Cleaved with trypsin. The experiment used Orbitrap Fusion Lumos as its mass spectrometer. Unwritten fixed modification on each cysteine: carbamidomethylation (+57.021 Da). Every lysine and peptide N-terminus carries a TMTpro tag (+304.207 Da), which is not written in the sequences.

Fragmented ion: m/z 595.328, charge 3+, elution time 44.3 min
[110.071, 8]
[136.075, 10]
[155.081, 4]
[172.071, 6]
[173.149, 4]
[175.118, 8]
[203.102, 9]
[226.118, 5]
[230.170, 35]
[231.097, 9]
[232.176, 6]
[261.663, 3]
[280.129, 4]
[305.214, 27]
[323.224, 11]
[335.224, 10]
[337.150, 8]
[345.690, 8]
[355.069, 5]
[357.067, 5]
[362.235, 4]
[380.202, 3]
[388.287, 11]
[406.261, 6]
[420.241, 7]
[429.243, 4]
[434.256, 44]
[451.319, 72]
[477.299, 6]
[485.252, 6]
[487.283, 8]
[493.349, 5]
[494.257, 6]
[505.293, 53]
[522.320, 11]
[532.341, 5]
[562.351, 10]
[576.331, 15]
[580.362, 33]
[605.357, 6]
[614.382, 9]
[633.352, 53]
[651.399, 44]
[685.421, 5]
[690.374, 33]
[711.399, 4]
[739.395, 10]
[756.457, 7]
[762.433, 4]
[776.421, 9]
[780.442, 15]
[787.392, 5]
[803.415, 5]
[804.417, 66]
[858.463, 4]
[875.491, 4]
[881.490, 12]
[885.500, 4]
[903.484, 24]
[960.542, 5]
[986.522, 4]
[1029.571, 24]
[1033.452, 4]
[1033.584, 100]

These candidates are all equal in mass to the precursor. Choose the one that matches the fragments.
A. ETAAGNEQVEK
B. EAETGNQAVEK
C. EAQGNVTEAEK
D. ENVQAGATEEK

Answer C: EAQGNVTEAEK.

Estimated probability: 99%
Explained peaks: 451.319 y1, 804.417 b5, 505.293 b2, 633.352 b3, 434.256 b1, 651.399 y3, 580.362 y2, 690.374 b4, 305.214 cleaved tag, 903.484 b6, 780.442 y4, 881.490 y5, 562.351 y2-H2O, 231.097 TE internal, 776.421 a5, 203.102 TE-CO internal, 487.283 b2-H2O, 406.261 a1, 477.299 a2, 605.357 a3, 172.071 GN internal, 787.392 b5-NH3, 762.433 y4-H2O, 986.522 b7-H2O, 875.491 a6